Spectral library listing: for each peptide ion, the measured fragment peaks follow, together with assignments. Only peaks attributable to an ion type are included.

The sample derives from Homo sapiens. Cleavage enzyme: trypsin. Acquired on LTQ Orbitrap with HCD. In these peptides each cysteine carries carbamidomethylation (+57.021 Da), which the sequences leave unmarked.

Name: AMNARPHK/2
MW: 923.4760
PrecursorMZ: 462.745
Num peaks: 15
110.071 14 imm H
129.102 36 y1-H2O
130.086 19 y1-NH3
147.112 25 y1
175.090 56 a2
203.084 12 b2
427.226 25 y7++
453.739 18 precursor-H2O++
544.265 14 b5
608.362 25 y5
705.384 20 y6-NH3
722.404 100 y6
750.381 12 a7
778.376 26 b7
853.445 15 y7
Probability: 0.99